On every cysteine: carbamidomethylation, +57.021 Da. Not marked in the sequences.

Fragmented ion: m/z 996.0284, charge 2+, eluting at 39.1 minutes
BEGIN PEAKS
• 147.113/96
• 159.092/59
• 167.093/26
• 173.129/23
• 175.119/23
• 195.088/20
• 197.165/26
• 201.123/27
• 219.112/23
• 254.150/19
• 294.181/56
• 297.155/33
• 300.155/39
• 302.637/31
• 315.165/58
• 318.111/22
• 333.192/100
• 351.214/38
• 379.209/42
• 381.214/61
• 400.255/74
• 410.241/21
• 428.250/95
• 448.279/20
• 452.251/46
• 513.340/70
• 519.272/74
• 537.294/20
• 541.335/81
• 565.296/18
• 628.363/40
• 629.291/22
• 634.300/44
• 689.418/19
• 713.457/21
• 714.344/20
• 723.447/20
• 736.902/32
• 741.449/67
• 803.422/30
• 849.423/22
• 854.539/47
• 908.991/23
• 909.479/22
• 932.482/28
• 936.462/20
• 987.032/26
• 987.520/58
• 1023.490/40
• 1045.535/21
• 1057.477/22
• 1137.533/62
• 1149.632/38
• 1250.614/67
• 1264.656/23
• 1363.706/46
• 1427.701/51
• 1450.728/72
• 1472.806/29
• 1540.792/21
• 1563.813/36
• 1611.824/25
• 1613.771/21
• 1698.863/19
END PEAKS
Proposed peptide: KGEILSLLNSSSKDWWK
Match probability: 0.90
Alternatives: n/a
PTMs: none
Backbone bonds with an ion: 13 of 16
Neutral mass: 1990.042 Da
Assignments:
| m/z | ion |
|---|---|
| 333.192 | y2 |
| 147.113 | y1 |
| 428.250 | b4 |
| 541.335 | b5 |
| 400.255 | a4 |
| 519.272 | y3 |
| 1450.728 | y12 |
| 513.340 | a5 |
| 741.449 | b7 |
| 1250.614 | y10 |
| 1137.533 | y9 |
| 159.092 | immonium W |
| 315.165 | b3 |
| 987.520 | precursor-NH3++ |
| 854.539 | b8 |
| 1363.706 | y11 |
| 634.300 | y4 |
| 628.363 | b6 |
| 1023.490 | y8 |
| 300.155 | int(GEI) |
| 1563.813 | y13 |
| 297.155 | b3-H2O |
| 736.902 | b14++ |
| 1472.806 | b14 |
| 201.123 | int(LS) |
| 987.032 | precursor-H2O++ |
| 173.129 | int(LS-CO) |
| 849.423 | y6 |
| 410.241 | b4-H2O |
| 713.457 | a7 |
| 723.447 | b7-H2O |
| 936.462 | y7 |

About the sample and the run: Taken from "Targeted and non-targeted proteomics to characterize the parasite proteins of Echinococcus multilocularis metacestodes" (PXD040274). The sample was sourced from Echinococcus multilocularis. Conditions of this sample: material: metacestode vesicle tissue; method: nanoLC C18, Q Exactive, data-dependent label-free. Enzymatic digestion was performed using trypsin. How were the ions fragmented? By HCD.